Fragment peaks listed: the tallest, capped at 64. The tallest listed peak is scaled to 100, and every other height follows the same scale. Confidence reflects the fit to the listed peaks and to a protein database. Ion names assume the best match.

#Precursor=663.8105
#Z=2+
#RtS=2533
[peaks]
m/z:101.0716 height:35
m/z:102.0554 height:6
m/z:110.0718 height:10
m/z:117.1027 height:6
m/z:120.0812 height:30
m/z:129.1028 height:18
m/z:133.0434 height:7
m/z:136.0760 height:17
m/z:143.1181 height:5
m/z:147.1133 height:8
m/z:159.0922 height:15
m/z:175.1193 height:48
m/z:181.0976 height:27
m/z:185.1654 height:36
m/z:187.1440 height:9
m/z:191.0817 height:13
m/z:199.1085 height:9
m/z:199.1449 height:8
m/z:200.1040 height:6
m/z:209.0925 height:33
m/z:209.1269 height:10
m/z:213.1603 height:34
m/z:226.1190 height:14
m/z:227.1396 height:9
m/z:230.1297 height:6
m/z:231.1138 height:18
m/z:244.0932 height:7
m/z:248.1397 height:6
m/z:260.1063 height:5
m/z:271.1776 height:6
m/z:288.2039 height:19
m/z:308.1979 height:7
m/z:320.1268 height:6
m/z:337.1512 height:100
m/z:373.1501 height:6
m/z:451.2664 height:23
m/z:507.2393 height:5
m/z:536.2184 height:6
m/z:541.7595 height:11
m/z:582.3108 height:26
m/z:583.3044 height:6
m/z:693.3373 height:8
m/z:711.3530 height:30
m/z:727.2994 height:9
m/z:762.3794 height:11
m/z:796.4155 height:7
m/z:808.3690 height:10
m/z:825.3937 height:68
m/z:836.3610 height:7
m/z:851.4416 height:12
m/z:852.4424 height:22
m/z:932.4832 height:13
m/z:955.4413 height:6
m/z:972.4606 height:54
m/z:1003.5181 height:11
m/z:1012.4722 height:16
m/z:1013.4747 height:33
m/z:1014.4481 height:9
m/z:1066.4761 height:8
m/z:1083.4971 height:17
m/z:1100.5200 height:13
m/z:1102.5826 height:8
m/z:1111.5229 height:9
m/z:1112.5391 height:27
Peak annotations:
m/z 101.07: imm Q
m/z 102.06: a1
m/z 120.08: imm F
m/z 136.08: imm Y
m/z 175.12: y1
m/z 199.11: a2
m/z 209.09: b2-H2O
m/z 226.12: int. PQ
m/z 244.09: int. NE
m/z 271.18: y2-NH3
m/z 288.20: y2
m/z 337.15: b3-H2O
m/z 451.27: y3
m/z 541.76: y8-H2O 2+
m/z 582.31: y4
m/z 693.34: y5-H2O
m/z 711.35: y5
m/z 727.30: b6-H2O
m/z 808.37: y6-NH3
m/z 825.39: y6
m/z 955.44: y7-NH3
m/z 972.46: y7
m/z 1083.50: y8-NH3
m/z 1100.52: y8
Likeliest peptide: EPQFNEMYLR
Conf.: 99%
Alternatives: nothing close
Modified residues: none | Theoretical neutral mass: 1325.6074 Da | Explained intensity: 55% | From protein: Small ribosomal subunit protein uS9m (FUG_LOCUS421354, A0A4E9EDW8) | Protein positions: 88-97 | Species: Gibberella zeae | Measured neutral mass: 1325.606 Da | Residues the ladder does not order: E1-P2

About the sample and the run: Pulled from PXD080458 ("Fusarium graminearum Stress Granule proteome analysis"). The sample comes from Fusarium graminearum. Enzymatic digestion was performed using trypsin. MS used: Q Exactive.